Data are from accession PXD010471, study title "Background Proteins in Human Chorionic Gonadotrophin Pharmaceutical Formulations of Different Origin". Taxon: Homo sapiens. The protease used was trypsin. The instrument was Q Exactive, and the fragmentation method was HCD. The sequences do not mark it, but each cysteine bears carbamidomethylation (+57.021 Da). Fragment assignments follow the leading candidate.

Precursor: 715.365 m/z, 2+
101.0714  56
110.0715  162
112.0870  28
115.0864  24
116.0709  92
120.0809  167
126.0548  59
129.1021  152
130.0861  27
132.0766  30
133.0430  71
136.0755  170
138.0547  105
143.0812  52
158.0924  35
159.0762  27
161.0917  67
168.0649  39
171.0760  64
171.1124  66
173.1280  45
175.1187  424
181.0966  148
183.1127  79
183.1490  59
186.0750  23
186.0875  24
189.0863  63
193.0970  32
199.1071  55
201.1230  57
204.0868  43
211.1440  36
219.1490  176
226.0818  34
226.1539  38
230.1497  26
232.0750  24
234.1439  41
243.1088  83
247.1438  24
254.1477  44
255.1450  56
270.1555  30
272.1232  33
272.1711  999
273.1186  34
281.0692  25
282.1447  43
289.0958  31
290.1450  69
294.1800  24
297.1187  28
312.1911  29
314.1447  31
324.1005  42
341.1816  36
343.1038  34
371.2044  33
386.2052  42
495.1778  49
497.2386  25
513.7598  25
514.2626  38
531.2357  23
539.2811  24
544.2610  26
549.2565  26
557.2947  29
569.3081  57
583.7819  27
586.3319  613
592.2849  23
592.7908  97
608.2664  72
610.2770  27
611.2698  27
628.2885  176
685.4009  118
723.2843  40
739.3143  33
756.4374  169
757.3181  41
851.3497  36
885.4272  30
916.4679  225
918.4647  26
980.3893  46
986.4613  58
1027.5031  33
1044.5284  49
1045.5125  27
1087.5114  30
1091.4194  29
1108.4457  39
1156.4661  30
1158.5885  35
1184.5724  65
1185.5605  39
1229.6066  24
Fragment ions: 175.12 y1 | 290.15 y2 | 586.33 y5 | 685.40 y6 | 756.44 y7 | 916.47 y8 | 1044.53 y9 | 1229.61 y11 | 201.12 b2 | 386.21 b4 | 514.26 b5 | 158.09 y1-17 | 273.12 y2-17 | 569.31 y5-17 | 1027.50 y9-17 | 513.76 y9-18^2+ | 183.11 b2-18 | 254.15 b3-18 | 497.24 b5-17 | 173.13 a2 | 314.14 int(ANQ) | 101.07 imm(Q) | 112.09 imm(R-17) | 133.04 imm(C(cam))
Candidate: LSANQCAVPAKDR
Assignment confidence: 0.99
Modified residues: only the fixed ones; Calculated mass: 1428.7143 Da; Explained intensity: 33%; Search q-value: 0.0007; From protein: Trefoil factor 3 (TFF3, Q07654); Position in protein: 27-39; Species: Homo sapiens; Observed mass: 1428.715 Da; Termini: one end was not made by the enzyme; Order not fixed by the main ion series: L1-S2, A3-N4, P9-K11